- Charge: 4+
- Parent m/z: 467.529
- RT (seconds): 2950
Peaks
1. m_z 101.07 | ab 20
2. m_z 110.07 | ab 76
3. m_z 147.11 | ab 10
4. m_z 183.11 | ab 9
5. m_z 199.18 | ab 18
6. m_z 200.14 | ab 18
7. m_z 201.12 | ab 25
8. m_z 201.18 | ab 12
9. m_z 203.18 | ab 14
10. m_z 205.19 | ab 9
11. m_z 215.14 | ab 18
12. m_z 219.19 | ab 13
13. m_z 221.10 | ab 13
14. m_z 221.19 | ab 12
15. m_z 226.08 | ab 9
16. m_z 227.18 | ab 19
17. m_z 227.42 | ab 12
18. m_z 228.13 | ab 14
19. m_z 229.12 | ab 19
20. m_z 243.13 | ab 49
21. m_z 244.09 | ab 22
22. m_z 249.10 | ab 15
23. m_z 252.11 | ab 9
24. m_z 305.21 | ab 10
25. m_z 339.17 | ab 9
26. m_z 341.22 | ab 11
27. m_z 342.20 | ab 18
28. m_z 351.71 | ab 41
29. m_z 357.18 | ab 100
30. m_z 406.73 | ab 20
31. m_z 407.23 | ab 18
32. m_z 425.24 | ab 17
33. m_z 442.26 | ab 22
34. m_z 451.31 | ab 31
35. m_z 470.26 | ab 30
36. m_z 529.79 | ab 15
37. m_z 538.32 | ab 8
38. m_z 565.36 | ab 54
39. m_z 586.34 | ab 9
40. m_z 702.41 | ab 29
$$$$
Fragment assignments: 451.31 y1+; 565.36 y2+; 702.41 y3+; 351.71 y3++; 529.79 y6++; 586.34 y7++; 243.13 b2+; 357.18 b3+; 470.26 b4+; 407.23 y4-NH3++; 339.17 b3-H2O+; 215.14 a2+; 442.26 a4+; 199.18 internal-LL-CO; 200.14 internal-NL-CO; 201.12 internal-LD-CO; 226.08 internal-EN-H2O; 227.18 internal-LL; 228.13 internal-NL; 229.12 internal-LD; 244.09 internal-EN; 252.11 internal-HN; 341.22 internal-NLL; 342.20 internal-LLD; 101.07 imm(Q); 110.07 imm(H); 305.21 tag ion
Rank 1: LENLLLLDLQHNK(+304.21) (prob. 0.99)
Chemical formula: C77[13C]7H143N22[15N]O24
Calculated mass: 1866.0882 Da
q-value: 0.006
Measured neutral mass: 1866.087 Da
Residues whose order the peaks leave open: L1-E2, D8-Q10

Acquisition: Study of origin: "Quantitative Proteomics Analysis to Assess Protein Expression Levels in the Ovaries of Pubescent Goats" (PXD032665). Organism(s): Capra hircus. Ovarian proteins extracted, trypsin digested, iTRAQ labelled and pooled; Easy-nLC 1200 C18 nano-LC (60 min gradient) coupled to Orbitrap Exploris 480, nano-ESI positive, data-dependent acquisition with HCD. The sample: strain: Anhui white goat; material: ovary; itraq mix: prepubertal and pubertal ovaries. Protein cleavage by trypsin.